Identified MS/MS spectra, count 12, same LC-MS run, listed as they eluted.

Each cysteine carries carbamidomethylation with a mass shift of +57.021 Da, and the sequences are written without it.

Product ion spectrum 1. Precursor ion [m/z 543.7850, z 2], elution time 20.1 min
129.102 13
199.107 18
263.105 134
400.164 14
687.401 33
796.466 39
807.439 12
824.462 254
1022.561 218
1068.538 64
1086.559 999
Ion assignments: y2 = 263.105, y3 = 400.164, b6 = 687.401, b7 = 824.462, y2-CH4SO = 199.107, b7-NH3 = 807.439, a7 = 796.466, p = 1086.559
ID: KPRHPAHPM(+15.99), high
Modifications: oxidation on M9; Precursor error: +0.2 ppm; Intensity explained: 84%; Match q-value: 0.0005; Measured neutral mass: 1085.555 Da

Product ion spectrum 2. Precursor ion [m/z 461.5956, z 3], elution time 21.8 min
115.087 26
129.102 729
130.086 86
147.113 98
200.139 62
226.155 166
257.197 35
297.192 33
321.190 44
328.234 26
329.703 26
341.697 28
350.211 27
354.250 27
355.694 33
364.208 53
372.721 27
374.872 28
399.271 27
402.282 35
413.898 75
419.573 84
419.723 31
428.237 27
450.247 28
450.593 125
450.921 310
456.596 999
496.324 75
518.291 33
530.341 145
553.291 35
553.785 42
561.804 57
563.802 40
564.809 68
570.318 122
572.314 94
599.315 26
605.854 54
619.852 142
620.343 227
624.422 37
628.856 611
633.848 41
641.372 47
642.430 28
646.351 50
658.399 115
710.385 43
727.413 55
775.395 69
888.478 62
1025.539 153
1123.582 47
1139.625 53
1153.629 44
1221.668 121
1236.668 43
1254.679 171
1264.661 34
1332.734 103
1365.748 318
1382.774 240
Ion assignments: y1 = 147.113, y5 = 518.291, y6 = 646.351, y7 = 775.395, y8 = 888.478, y9 = 1025.539, y10 = 1153.629, y11 = 1254.679, b10 = 1123.582, b11 = 1236.668, y1-H2O = 129.102, y1-NH3 = 130.086, b10-H2O^2 = 553.291, b10-NH3^2 = 553.785, p = 1382.774
ID: KTKHLEQNGSLK, high
Modifications: none; Precursor error: -2.0 ppm; Intensity explained: 27%; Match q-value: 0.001; Measured neutral mass: 1381.765 Da
Looks chimeric with: KLREAEQQRVK (3+, m/z 462.27): y3 = 402.282, y4 = 530.341, y5 = 658.399, b6 = 727.413, b9 = 1139.625

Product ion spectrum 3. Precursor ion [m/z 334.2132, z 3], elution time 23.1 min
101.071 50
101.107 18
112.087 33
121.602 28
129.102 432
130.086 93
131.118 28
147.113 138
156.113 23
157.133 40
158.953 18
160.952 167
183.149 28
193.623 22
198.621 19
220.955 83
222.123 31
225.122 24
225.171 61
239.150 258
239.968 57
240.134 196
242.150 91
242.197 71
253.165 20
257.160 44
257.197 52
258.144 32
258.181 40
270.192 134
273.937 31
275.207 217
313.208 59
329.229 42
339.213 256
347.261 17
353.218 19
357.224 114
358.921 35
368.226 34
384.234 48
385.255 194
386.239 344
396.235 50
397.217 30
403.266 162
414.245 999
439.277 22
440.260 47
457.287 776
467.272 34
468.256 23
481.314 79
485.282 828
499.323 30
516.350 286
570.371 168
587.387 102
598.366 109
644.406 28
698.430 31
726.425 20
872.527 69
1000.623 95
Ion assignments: y1 = 147.113, y2 = 275.207, y3 = 403.266, y4 = 516.350, y5 = 587.387, y6 = 644.406, b2 = 270.192, b3 = 357.224, b4 = 414.245, b5 = 485.282, b6 = 598.366, b7 = 726.425, y1-H2O = 129.102, y1-NH3 = 130.086, y2-H2O = 257.197, y2-NH3 = 258.181, y3-H2O = 385.255, y3-NH3 = 386.239, y3-NH3^2 = 193.623, y4-NH3 = 499.323, b2-NH3 = 253.165, b3-H2O = 339.213, b4-H2O = 396.235, b4-NH3 = 397.217, b4-H2O^2 = 198.621, b5-H2O = 467.272, b5-NH3 = 468.256, a2 = 242.197, a3 = 329.229, a5 = 457.287, a6 = 570.371, a7 = 698.430, p = 1000.623, LSG-H2O internal = 240.134, LQ internal = 242.150, QK internal = 257.160, LSG internal = 258.144, imm. Q = 101.071, imm. K = 101.107, imm. R-NH3 = 112.087
ID: RLSGALQKK, very high
Modifications: none; Precursor error: -1.1 ppm; Intensity explained: 83%; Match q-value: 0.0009; Measured neutral mass: 999.618 Da

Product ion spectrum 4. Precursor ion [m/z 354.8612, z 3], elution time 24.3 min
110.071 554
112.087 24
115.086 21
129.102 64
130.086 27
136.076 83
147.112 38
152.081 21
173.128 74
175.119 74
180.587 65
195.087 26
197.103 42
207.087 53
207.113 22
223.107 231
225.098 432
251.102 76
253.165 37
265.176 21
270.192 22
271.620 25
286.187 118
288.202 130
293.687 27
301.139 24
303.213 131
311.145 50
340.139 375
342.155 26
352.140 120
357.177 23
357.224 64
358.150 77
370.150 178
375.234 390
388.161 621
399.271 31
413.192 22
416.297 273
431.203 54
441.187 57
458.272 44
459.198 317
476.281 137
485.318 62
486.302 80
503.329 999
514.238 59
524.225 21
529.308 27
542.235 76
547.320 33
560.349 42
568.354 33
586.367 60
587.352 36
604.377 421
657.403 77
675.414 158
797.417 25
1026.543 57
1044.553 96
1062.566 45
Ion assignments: y1 = 147.112, y2 = 303.213, y3 = 416.297, y4 = 503.329, y5 = 604.377, y6 = 675.414, b2 = 225.098, b3 = 388.161, b4 = 459.198, y1-H2O = 129.102, y1-NH3 = 130.086, y2-NH3 = 286.187, y3-NH3 = 399.271, y4-H2O = 485.318, y4-NH3 = 486.302, y5-H2O = 586.367, y5-NH3 = 587.352, y5-H2O^2 = 293.687, y6-H2O = 657.403, b2-H2O = 207.087, b3-H2O = 370.150, b4-H2O = 441.187, b5-H2O = 542.235, b5-H2O^2 = 271.620, a2 = 197.103, a4 = 431.203, p = 1062.566, SY-CO internal = 223.107, SY internal = 251.102, IR internal = 270.192, SIR internal = 357.224, TSIR internal = 458.272, imm. H = 110.071, imm. R-NH3 = 112.087, imm. Y = 136.076
ID: HSYATSIRK, very high
Modifications: none; Precursor error: -0.0 ppm; Intensity explained: 72%; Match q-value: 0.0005; Measured neutral mass: 1061.562 Da

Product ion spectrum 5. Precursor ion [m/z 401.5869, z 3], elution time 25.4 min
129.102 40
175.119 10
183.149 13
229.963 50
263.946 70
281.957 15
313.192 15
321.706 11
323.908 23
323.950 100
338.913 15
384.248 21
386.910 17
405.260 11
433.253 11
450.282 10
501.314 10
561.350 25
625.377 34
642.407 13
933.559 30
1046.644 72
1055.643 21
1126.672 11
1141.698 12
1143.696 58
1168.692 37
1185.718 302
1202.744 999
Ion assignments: y1 = 175.119, y5 = 642.407, y5^2 = 321.706, y7 = 933.559, y8 = 1046.644, b3 = 433.253, b4 = 561.350, y5-NH3 = 625.377, y5-NH3^2 = 313.192, a3 = 405.260, p = 1202.744
ID: RIYKPLRTR, high
Modifications: none; Precursor error: -1.6 ppm; Intensity explained: 60%; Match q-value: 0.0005; Measured neutral mass: 1201.739 Da

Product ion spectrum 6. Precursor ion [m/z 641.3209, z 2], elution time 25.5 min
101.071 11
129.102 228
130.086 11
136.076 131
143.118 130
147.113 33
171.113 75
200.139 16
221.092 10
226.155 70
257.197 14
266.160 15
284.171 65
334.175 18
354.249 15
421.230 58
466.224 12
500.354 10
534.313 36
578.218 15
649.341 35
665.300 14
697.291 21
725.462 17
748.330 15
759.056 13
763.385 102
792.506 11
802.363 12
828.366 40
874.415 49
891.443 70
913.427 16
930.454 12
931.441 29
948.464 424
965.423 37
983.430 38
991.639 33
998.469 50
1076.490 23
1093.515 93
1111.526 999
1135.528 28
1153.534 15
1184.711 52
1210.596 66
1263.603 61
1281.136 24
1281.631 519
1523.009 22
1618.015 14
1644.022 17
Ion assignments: y1 = 147.113, y2 = 284.171, y3 = 421.230, y4 = 534.313, y5 = 649.341, y6 = 763.385, y7 = 891.443, y8 = 948.464, y9 = 1111.526, y10 = 1210.596, b2 = 171.113, b3 = 334.175, b7 = 748.330, b9 = 998.469, b10 = 1135.528, y1-H2O = 129.102, y1-NH3 = 130.086, y2-H2O = 266.160, y7-NH3 = 874.415, y8-H2O = 930.454, y8-NH3 = 931.441, y8-NH3^2 = 466.224, y9-H2O = 1093.515, a2 = 143.118, p = 1281.631, YG internal = 221.092, imm. Q = 101.071, imm. Y = 136.076
ID: AVYGQNDIHHK, very high
Modifications: none; Precursor error: +0.8 ppm; Intensity explained: 84%; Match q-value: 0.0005; Measured neutral mass: 1280.627 Da

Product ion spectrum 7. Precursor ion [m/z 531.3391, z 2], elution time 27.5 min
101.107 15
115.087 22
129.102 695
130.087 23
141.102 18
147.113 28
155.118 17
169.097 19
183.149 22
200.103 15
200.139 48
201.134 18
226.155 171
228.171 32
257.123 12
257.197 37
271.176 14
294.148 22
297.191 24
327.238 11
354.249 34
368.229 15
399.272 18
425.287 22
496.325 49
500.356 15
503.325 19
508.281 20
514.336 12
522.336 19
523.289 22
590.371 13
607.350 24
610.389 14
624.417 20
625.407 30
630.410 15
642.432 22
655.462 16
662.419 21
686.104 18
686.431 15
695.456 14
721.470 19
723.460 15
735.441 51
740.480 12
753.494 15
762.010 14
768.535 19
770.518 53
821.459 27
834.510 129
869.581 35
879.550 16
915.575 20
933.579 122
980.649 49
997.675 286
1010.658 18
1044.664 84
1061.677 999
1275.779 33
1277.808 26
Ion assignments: y1 = 147.113, y2 = 294.148, y4 = 508.281, y5 = 607.350, y6 = 735.441, y6^2 = 368.229, y7 = 834.510, y8 = 933.579, b2 = 228.171, b3 = 327.238, b7 = 768.535, b8 = 915.575, y1-H2O = 129.102, y1-NH3 = 130.087, y7-CH4SO = 770.518, y8-CH4SO = 869.581, a1 = 101.107, p-H2O^2 = 522.336, p = 1061.677
ID: KVVKVTIM(+15.99)K, very high
Modifications: oxidation on M8; Precursor error: -3.9 ppm; Intensity explained: 62%; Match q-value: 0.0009; Measured neutral mass: 1060.664 Da

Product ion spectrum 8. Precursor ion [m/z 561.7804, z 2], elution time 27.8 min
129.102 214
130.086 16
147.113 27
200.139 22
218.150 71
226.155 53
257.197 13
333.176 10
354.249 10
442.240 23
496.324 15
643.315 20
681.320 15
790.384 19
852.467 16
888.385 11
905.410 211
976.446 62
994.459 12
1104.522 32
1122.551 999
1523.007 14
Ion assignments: y1 = 147.113, y2 = 218.150, y3 = 333.176, y6 = 681.320, b4 = 442.240, b6 = 643.315, b7 = 790.384, b8 = 905.410, b9 = 976.446, y1-H2O = 129.102, y1-NH3 = 130.086, y2-H2O = 200.139, b8-NH3 = 888.385, p = 1122.551
ID: RVADNSFDAK, very high
Modifications: none; Precursor error: -0.3 ppm; Intensity explained: 91%; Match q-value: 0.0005; Measured neutral mass: 1121.546 Da

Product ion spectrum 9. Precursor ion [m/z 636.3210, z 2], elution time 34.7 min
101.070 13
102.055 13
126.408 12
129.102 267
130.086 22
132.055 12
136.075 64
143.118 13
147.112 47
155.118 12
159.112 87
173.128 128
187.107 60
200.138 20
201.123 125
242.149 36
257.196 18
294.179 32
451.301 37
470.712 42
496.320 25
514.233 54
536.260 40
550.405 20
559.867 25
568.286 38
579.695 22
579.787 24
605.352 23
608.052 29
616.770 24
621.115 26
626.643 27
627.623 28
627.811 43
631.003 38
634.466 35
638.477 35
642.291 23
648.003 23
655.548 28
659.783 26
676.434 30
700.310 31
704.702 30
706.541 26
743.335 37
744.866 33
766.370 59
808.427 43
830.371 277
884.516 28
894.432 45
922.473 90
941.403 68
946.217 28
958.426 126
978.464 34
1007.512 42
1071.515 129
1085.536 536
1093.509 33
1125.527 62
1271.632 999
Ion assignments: y1 = 147.112, y4 = 514.233, y5 = 642.291, y6 = 743.335, y7 = 830.371, y8 = 958.426, y9 = 1071.515, y9^2 = 536.260, b2 = 201.123, b10 = 1125.527, y1-H2O = 129.102, y1-NH3 = 130.086, y7-CH4SO = 766.370, y8-CH4SO = 894.432, y8-NH3 = 941.403, y8-H2O^2 = 470.712, y9-CH4SO = 1007.512, a2 = 173.128, p-NH3^2 = 627.811, p = 1271.632, imm. Q = 101.070, imm. Y = 136.075
ID: TVIQSTQGM(+15.99)YK, very high
Modifications: oxidation on M9; Precursor error: +3.7 ppm; Intensity explained: 60%; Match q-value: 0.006; Measured neutral mass: 1270.627 Da

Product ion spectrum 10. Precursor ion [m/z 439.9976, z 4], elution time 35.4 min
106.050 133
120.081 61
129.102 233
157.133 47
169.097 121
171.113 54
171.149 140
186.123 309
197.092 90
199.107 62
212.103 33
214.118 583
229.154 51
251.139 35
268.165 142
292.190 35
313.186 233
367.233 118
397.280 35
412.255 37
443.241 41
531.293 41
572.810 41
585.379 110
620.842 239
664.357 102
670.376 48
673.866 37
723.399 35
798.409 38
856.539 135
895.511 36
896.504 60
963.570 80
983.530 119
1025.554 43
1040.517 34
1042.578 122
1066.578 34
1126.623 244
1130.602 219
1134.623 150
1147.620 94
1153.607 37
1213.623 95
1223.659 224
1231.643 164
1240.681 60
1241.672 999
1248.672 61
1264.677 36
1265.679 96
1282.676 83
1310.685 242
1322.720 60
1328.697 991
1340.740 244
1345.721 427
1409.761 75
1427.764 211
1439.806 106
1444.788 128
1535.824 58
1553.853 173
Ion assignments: y1 = 106.050, y11 = 1147.620, y12 = 1248.672, y13 = 1345.721, y14 = 1444.788, b2 = 214.118, b3 = 313.186, b4 = 412.255, y8-NH3 = 798.409, y10-NH3 = 983.530, y11-NH3 = 1130.602, y12-NH3 = 1231.643, y13-NH3 = 1328.697, y13-H2O^2 = 664.357, y14-NH3 = 1427.764, b2-NH3 = 197.092, a2 = 186.123, PT-CO internal = 171.113, PT internal = 199.107, PN internal = 212.103, PTFGK internal = 531.293, imm. F = 120.081
ID: VNVVPTFGKKKGPNANS, high
Modifications: none; Precursor error: -1.1 ppm; Intensity explained: 45%; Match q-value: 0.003; Measured neutral mass: 1755.961 Da

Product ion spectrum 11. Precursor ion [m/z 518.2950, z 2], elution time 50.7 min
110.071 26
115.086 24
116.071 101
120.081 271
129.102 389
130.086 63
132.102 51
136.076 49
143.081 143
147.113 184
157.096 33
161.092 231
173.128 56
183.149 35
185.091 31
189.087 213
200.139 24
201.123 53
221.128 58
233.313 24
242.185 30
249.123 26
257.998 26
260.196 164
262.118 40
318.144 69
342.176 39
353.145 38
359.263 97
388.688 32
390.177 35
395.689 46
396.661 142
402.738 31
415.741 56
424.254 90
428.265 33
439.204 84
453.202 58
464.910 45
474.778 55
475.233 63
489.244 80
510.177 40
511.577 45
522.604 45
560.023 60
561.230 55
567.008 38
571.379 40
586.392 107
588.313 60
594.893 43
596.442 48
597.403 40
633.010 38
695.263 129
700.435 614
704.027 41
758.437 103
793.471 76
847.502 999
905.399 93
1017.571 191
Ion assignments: y1 = 147.113, y2 = 260.196, y3 = 359.263, y5 = 586.392, y6 = 700.435, y7 = 847.502, y7^2 = 424.254, y8^2 = 474.778, b2 = 189.087, y1-H2O = 129.102, y1-NH3 = 130.086, y2-H2O = 242.185, y7-NH3^2 = 415.741, b3-H2O = 318.144, b5-NH3 = 561.230, a2 = 161.092, TF-CO internal = 221.128, TF internal = 249.123, FN internal = 262.118, NQV internal = 342.176, FNQ internal = 390.177, FNQV internal = 489.244, imm. F = 120.081
ID: STFNQVVLK, very high
Modifications: none; Precursor error: -0.6 ppm; Intensity explained: 63%; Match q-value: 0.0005; Measured neutral mass: 1034.575 Da

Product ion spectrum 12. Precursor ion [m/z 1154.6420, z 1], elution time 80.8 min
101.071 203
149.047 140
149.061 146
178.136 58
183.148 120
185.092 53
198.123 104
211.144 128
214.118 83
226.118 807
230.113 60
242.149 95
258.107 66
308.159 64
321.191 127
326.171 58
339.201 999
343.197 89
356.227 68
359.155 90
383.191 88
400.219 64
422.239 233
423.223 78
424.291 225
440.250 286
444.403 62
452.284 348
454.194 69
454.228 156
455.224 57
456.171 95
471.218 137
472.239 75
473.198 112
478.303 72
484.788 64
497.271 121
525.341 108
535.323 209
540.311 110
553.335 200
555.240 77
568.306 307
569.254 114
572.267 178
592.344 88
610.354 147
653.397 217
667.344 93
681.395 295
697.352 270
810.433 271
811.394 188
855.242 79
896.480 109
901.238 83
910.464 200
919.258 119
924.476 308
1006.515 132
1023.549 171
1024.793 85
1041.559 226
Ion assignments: y10 = 1041.559, b2 = 211.144, b3 = 339.201, b4 = 452.284, b5 = 553.335, b6 = 610.354, b7 = 681.395, b8 = 810.433, b9 = 924.476, b10 = 1023.549, b5-H2O = 535.323, b6-H2O = 592.344, b10-NH3 = 1006.515, a2 = 183.148, a4 = 424.291, a5 = 525.341, a7 = 653.397, a9 = 896.480, TGA internal = 230.113, GAE internal = 258.107, QLT internal = 343.197, TGAE internal = 359.155, QLTG internal = 400.219, PQLT internal = 440.250, PQLTG internal = 497.271, PQLTGA internal = 568.306, imm. Q = 101.071
ID: LPQLTGAENVL, very high
Modifications: none; Precursor error: +0.4 ppm; Intensity explained: 54%; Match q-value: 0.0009; Measured neutral mass: 1153.635 Da

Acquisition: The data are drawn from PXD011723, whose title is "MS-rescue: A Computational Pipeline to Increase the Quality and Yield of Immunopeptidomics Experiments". The analysed material came from Homo sapiens. Recorded for this sample: strain: Jurkat; material: cells; health: T-cell acute lymphoblastic leukemia; treatment: lysis with Triton X-100; dose: 0.113% (w/v); detergent concentration: high relative to critical micelle concentration; extract: HLA class I immunoprecipitation (W6/32); fraction: pooled odd fractions. The spectra come from peptides that were not subjected to protease digestion. Data were collected on Orbitrap Fusion Lumos.